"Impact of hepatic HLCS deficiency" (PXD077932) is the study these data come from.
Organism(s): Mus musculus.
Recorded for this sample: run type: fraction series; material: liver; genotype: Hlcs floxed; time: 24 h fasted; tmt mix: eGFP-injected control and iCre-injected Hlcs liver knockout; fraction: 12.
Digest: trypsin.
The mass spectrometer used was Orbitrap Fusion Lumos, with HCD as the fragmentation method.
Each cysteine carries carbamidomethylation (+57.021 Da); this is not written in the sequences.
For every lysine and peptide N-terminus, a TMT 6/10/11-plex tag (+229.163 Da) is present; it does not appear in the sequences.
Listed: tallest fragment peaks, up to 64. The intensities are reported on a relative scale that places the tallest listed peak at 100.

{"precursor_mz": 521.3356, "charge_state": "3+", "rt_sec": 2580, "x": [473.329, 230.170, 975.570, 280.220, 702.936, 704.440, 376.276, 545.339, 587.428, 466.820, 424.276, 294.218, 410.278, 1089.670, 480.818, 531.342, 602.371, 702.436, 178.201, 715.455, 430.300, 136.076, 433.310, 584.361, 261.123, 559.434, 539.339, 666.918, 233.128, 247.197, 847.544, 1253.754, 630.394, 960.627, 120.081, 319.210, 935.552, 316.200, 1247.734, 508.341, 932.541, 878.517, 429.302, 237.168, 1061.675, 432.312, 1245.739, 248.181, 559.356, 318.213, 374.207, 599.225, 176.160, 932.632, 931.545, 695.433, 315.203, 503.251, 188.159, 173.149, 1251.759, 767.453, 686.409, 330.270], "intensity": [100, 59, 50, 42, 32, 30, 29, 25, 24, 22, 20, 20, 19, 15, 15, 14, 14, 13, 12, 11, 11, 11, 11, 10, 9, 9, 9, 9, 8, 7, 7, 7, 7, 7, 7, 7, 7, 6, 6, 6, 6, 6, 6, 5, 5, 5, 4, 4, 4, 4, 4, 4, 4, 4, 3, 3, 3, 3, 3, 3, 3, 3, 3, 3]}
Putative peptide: KPYLEPK
Conf.: 99%
Next best: none
Mods: only the fixed ones | Error: +0.1 ppm | Source protein: Ubiquitin carboxyl-terminal hydrolase 4 (Usp4, P35123) | Protein's organism: Mus musculus | Neutral mass: 1560.985 Da | Residues whose order the peaks leave open: none
Matched peaks:
136.076 → Imm-Y
230.170 → cleaved tag
233.128 → internal PY-CO
237.168 → y2²⁺
261.123 → internal PY
294.218 → b1²⁺
374.207 → internal PYL
376.276 → y1
424.276 → b3²⁺
473.329 → y2
480.818 → b4²⁺
503.251 → internal PYLE
545.339 → b5²⁺
559.434 → a1
584.361 → y3-H2O
587.428 → b1
602.371 → y3
715.455 → y4
847.544 → b3
878.517 → y5
932.632 → a4
960.627 → b4
975.570 → y6
1061.675 → a5
1089.670 → b5